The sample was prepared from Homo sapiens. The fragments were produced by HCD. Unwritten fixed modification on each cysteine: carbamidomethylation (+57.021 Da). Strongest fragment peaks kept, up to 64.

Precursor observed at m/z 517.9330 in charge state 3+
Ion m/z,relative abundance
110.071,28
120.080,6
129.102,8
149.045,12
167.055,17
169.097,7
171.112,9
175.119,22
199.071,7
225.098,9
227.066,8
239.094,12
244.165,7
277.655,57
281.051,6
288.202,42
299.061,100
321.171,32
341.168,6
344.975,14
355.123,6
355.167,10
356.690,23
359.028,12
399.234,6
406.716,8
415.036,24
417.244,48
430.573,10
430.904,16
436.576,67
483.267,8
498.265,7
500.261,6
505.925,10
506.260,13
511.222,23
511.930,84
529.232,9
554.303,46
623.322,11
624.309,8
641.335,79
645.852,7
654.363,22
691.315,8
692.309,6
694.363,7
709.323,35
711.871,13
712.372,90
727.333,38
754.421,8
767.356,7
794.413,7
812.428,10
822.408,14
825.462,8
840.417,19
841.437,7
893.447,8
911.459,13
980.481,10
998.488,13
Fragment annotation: imm. H 110.071, y1 175.119, internal-SH 225.098, b2-18 227.066, y4^2 277.655, y2 288.202, y5^2 321.171, b3-18 355.123, b6-18^2 355.167, y6^2 356.690, y3-18 399.234, y3 417.244, y11^3 436.576, internal-QRPT 483.267, b4-18 511.222, parent-18^3 511.930, b4 529.232, y4 554.303, y5-18 623.322, y5-17 624.309, y5 641.335, y11-17^2 645.852, y11^2 654.363, y6-18 694.363, b6-18 709.323, y12^2 711.871, y6 712.372, b6 727.333, a7 812.428, b7-18 822.408, y7 825.462, b7 840.417, b8-18 893.447, b8 911.459, b9-18 980.481, b9 998.488
ID: EDQRPTIASHELR (99%)
Mods: none
Chemical formula: C64H106N22O23
Calculated mass: 1550.7801 Da
Mass error: -1.9 ppm
Bonds covered: 10 of 12
Order not shown by the fragments: Q3-R4, P5-T6